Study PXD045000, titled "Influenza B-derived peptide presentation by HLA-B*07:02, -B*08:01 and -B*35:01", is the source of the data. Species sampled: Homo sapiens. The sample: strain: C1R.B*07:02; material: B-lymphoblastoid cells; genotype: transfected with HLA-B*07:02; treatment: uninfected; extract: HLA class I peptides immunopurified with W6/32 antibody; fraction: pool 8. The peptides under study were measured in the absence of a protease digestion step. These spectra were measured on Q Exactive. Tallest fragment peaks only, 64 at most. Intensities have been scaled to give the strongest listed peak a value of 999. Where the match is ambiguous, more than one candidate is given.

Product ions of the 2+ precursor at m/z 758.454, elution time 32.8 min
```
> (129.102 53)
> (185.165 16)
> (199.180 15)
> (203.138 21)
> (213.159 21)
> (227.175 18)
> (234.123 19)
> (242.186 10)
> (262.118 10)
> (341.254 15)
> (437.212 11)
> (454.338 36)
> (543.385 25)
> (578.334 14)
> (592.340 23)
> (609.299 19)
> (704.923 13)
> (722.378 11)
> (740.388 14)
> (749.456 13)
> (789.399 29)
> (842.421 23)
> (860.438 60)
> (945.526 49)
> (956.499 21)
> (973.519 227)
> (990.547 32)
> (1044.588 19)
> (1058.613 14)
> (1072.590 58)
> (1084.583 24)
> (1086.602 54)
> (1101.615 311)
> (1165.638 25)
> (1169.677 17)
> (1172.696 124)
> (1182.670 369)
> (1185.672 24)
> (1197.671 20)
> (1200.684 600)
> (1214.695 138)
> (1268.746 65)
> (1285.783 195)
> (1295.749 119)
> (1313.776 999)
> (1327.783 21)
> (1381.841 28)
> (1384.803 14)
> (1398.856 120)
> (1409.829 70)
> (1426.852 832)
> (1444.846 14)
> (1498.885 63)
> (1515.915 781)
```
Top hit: NFERNKAIKVIIA, probability 99%
Formula: C69H118N20O18
Calculated mass: 1514.8933 Da
Share of listed intensity explained: 71%
Backbone bonds with an ion: 8 of 12
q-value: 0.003
From protein: C-C chemokine receptor type 7 (CCR7, P32248)
Taxon: Homo sapiens
Order not shown by the fragments: N1-F2, E3-K6
Interpreted peaks: 185.165 internal VI-CO, 199.180 internal II-CO, 203.138 y2, 213.159 internal VI, 227.175 internal II, 234.123 a2, 242.186 internal IK, 262.118 b2, 341.254 internal IKV, 454.338 internal IKVI, 543.385 y5, 704.923 b12-H2O++, 789.399 b6, 842.421 b7-H2O, 860.438 b7, 945.526 a8, 956.499 b8-NH3, 973.519 b8, 1084.583 b9-NH3, 1101.615 b9, 1172.696 a10, 1182.670 b10-H2O, 1200.684 b10, 1295.749 b11-H2O, 1313.776 b11, 1398.856 a12, 1409.829 b12-NH3, 1426.852 b12